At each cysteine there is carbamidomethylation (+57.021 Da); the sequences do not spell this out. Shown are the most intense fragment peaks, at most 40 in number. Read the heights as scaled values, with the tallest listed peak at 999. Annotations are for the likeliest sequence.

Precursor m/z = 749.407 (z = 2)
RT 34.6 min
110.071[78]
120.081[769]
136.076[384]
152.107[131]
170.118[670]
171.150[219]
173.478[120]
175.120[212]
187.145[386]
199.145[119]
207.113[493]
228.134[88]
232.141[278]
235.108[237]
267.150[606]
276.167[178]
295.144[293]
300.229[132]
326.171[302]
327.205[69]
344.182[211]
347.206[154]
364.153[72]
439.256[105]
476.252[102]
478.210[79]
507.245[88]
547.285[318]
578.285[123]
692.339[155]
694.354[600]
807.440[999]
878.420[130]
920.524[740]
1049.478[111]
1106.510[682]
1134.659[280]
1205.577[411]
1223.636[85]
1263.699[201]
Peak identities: 120.081 immonium F; 136.076 immonium Y; 175.120 y1; 207.113 a2; 235.108 b2; 276.167 y2; 326.171 internal EK(+86.04)-H2O; 344.182 internal EK(+86.04); 347.206 y3; 364.153 b3; 476.252 y4; 507.245 internal YEK(+86.04); 547.285 y5; 578.285 b4; 694.354 y6; 807.440 y7; 920.524 y8; 1134.659 y9; 1263.699 y10
Leading candidate: AYEK(+86.04)ILFAEATR, highly likely, 90%
PTMs: hydroxyisobutyrylation on K4
Chemical formula: C69H108N16O21
Explained intensity: 57%
Backbone bonds with an ion: 10 of 11
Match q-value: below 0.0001
Protein's organism: Mus musculus

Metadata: Organism of origin: Mus musculus. The study examines how lactate accumulating during the ischemia stage of ischemic stroke affects brain injury through protein lysine lactylation. Label-free proteome and lactylproteome profiling compared mouse ischemic cortex from sham mice, mice after 6 h ischemia, and mice after 1.5 h ischemia plus 24 h reperfusion, with three replicates per group. Proteolysis was carried out with trypsin. The fragmentation method was HCD, and the measurements were made on Q Exactive Plus.